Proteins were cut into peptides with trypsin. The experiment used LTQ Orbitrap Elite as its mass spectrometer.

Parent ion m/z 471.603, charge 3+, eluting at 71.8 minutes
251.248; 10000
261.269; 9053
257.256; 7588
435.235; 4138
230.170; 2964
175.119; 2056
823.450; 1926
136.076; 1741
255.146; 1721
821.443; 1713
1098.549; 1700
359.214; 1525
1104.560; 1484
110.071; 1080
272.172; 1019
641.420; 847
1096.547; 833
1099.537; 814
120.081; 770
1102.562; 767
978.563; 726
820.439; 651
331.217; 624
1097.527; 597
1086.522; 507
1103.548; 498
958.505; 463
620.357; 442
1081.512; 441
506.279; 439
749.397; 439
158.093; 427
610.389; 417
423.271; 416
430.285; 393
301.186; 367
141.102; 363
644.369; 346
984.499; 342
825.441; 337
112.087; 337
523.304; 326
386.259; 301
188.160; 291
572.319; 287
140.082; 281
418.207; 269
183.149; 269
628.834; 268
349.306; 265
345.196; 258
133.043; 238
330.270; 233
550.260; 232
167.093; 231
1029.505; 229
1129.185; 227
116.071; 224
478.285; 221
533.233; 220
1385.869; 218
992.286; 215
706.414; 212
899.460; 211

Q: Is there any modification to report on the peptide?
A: Yes, it is modified: a TMT 6/10/11-plex tag on the N-terminus and a TMT 6/10/11-plex tag on K3.

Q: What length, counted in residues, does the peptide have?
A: Residues: 7.

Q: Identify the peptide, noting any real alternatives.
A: [TMT6plex]-EFK[TMT6plex]DYPR
Match confidence: firm
Alternative assignments: none in contention

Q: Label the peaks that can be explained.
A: 112.087 = Imm-R-NH3, 120.081 = Imm-F, 136.076 = Imm-Y, 158.093 = y(1)-NH3, 175.119 = y(1), 230.170 = whole tag, 255.146 = y(2)-NH3, 272.172 = y(2), 331.217 = a(1), 359.214 = b(1), 418.207 = y(3)-NH3, 423.271 = b(3)-H2O++, 435.235 = y(3), 478.285 = a(2), 506.279 = b(2), 533.233 = y(4)-NH3, 550.260 = y(4), 620.357 = internal FK[TMT6plex]D, 978.563 = b(4)